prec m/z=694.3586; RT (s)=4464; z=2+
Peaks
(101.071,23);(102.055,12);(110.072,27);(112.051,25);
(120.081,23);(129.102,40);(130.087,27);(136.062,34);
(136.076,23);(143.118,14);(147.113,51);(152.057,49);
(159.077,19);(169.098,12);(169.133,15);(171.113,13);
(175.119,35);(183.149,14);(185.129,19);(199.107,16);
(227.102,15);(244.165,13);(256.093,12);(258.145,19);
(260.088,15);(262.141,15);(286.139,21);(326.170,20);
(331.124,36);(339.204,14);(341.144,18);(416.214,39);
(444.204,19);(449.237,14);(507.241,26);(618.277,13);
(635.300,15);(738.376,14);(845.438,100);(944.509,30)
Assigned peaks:
845.438: y8
147.113: y1
129.102: y1-H2O
416.214: a5
331.124: b4
944.509: y9
130.087: y1-NH3
507.241: y5
101.071: Q immonium
286.139: int(DGI)
159.077: b2
444.204: b5
262.141: y2
635.300: y6
260.088: int(SDG)
339.204: int(PLQ)
618.277: y6-NH3
256.093: b3-H2O
Ranked matches:
#1 ASDGIVPLQSGTN(+0.98)K | confident
Mods: deamidation on N13 | Molecular formula: C58H98N16O23 | Backbone bonds with an ion: 8 of 13 | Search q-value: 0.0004 | Protein match: Calponin-like protein OV9M (clik-1, Q23050) | Order taken from the database: A1-S2, D3-G4, P7-L8, S10-T12

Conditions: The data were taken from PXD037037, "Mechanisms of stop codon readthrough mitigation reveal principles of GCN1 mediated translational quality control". Species listed for the study: Caenorhabditis elegans and Homo sapiens. Protease used: trypsin. MS instrument: Q Exactive HF | fragmentation: HCD.